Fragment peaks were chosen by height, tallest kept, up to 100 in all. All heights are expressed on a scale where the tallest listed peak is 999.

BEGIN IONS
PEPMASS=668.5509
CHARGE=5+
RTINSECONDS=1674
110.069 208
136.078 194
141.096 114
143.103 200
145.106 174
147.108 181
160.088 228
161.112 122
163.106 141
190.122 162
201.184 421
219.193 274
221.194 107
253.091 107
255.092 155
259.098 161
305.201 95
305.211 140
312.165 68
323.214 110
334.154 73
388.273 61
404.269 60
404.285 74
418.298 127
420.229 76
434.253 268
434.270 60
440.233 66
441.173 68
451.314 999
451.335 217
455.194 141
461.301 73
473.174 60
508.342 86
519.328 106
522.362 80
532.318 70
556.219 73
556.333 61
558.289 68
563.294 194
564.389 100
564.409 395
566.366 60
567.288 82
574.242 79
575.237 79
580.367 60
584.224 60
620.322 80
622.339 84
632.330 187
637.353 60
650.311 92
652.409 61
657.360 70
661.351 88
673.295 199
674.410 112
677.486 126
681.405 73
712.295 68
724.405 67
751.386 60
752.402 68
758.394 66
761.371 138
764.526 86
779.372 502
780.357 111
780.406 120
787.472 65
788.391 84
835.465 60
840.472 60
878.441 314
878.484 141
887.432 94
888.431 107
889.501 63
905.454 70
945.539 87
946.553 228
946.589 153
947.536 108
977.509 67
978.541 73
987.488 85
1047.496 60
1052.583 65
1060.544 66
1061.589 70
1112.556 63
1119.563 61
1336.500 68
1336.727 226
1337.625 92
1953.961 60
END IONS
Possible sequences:
1. (itraq8)-EESEVVTITGYHDVPQNDEQSLLK(itraq8) [0.90]
Modified residues: an iTRAQ 8-plex tag on the N-terminus and an iTRAQ 8-plex tag on K24; Monoisotopic mass: 3337.7139 Da; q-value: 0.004; Neutral mass: 3337.718 Da
Labelled peaks: 451.314 -> y1; 779.372 -> b4; 564.409 -> y2; 878.441 -> b5; 434.253 -> b1; 110.069 -> imm. H; 136.078 -> imm. Y; 563.294 -> b2; 632.330 -> b3-H2O; 305.211 -> cleaved tag; 761.371 -> b4-H2O; 677.486 -> y3; 764.526 -> y4; 622.339 -> a3; 905.454 -> y13-NH3^2; 977.509 -> b6; 1060.544 -> b7-H2O; 473.174 -> int. GYHD

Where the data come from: Sample: Arachis hypogaea. Sample conditions: run type: fraction series; material: shell; extract: high-pH reversed-phase peptide fraction; itraq channels: mixed treatment conditions. Enzymatic digestion was performed using trypsin. Recorded on TripleTOF 5600.